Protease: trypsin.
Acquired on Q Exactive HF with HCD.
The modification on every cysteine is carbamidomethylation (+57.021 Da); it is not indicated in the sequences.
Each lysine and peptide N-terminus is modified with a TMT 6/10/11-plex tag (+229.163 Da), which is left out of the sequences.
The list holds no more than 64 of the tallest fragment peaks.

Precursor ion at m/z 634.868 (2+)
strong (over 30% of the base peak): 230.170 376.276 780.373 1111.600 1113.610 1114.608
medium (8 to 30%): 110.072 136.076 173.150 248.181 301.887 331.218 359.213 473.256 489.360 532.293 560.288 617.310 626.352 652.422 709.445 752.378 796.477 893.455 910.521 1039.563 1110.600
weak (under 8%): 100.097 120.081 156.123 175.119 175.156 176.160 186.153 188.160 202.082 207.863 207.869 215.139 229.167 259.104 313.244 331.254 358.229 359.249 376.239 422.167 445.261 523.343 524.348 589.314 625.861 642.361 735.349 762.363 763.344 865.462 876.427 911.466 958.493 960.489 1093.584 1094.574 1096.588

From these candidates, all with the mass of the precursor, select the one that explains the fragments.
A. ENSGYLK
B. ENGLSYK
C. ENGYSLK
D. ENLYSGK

A, peptide ENSGYLK.

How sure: 99%
Peak labels:
imm Y: 136.08
int(NS): 202.08
intact tag: 230.17
int(NSG): 259.10
a1: 331.22
b1: 359.21
y1-NH3: 359.25
y1: 376.28
int(NSGY): 422.17
a2: 445.26
b2: 473.26
y2: 489.36
a3: 532.29
b3: 560.29
a4: 589.31
b4: 617.31
prec-H2O++: 625.86
prec-NH3++: 626.35
y3: 652.42
y4: 709.45
a5: 752.38
b5-H2O: 762.36
b5-NH3: 763.34
b5: 780.37
y5: 796.48
a6: 865.46
b6-NH3: 876.43
b6: 893.46
y6: 910.52